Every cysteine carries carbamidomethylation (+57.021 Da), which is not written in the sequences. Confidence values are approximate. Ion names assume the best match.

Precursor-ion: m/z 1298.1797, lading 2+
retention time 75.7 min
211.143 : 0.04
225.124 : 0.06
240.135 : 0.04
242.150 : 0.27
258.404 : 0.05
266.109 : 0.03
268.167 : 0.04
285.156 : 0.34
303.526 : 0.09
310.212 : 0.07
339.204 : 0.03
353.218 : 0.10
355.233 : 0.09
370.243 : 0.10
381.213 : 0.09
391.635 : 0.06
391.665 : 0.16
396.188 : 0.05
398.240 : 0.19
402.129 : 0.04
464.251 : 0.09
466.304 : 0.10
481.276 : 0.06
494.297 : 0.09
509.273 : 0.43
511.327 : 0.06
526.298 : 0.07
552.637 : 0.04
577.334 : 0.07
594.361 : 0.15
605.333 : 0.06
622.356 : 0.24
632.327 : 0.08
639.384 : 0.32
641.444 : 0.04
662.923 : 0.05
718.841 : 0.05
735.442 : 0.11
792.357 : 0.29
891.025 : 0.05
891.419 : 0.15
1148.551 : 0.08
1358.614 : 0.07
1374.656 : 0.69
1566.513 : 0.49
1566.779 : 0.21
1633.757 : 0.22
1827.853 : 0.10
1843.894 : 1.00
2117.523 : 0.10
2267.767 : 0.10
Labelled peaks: 211.14 = int LP, 225.12 = b2-NH3, 242.15 = b2, 268.17 = int PIG, 285.16 = int IGN, 339.20 = int PIGA, 355.23 = b3, 398.24 = int IGNI, 509.27 = b5-NH3, 526.30 = b5, 622.36 = b6-NH3, 632.33 = y5, 639.38 = b6, 735.44 = b7-NH3, 792.36 = y6, 891.42 = y7, 1148.55 = y10, 1374.66 = y12, 1633.76 = y15, 1843.89 = y17
Candidate sequences:
1. LQIGNILPIGAMPEGTVVCNLEEK (probable, 90%)
Modified residues: only the fixed ones
Chemical formula: C113H191N29O36S2
Monoisotopic mass: 2594.3448 Da
Explained intensity: 62%
Backbone bonds with an ion: 11 of 23
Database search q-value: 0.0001
Protein: Large ribosomal subunit protein uL2 (G4LY29)
Location: 96-119
Organism: Schistosoma mansoni
Order not fixed by the main ion series: L1-Q2, G4-N5, P8-I9, G10-M12, P13-E14, G15-V17, N20-K24

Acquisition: This one is from Schistosoma mansoni. Experimental condition: material: esophageal fragment; time: adult, 45 days after mouse infection. Digestion protease: trypsin.